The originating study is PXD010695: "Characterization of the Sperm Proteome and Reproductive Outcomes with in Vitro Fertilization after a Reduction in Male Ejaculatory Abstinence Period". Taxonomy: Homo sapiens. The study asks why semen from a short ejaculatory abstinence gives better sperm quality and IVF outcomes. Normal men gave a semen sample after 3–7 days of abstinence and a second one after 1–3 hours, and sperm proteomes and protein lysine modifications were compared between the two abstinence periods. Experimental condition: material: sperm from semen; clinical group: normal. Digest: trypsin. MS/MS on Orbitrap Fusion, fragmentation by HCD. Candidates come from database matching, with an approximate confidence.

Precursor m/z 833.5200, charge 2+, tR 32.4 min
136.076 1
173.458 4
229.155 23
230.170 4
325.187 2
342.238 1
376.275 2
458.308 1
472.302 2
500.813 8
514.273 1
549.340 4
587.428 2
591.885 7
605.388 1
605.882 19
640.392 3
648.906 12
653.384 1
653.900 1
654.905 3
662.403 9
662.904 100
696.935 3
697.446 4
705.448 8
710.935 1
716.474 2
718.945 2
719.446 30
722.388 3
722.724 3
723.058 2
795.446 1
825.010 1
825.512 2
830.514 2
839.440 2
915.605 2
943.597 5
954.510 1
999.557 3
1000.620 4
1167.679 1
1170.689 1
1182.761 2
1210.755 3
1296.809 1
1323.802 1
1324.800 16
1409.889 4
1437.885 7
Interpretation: (+229.16)-K(+229.16)EGGLGPLNIPL
Est. probability: 0.99
Molecular formula: C71[13C]8H134N16[15N]2O20
Monoisotopic mass: 1665.0231 Da
Bond coverage: 9 of 11
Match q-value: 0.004
Protein: Peroxiredoxin-2 (PRDX2, P32119)
Protein positions: 92-103
Taxon: Homo sapiens
Neutral mass: 1665.025 Da
Peptide ends: one end was not made by the enzyme
Stretches of unproven order: P11-L12
Fragment ions: 229.155 y2, 230.170 tag ion, 325.187 internal-PLN, 342.238 y3, 500.813 b6^2, 549.340 b7^2, 587.428 b1, 605.882 b8^2, 653.900 b9-H2O^2, 662.904 b9^2, 710.935 b10-NH3^2, 716.474 b2, 719.446 b10^2, 825.010 prec-NH3^2, 825.512 prec-NH3^2 iso1, 830.514 b4, 915.605 a5, 943.597 b5, 1000.620 b6, 1182.761 a8, 1210.755 b8, 1296.809 a9, 1324.800 b9, 1409.889 a10, 1437.885 b10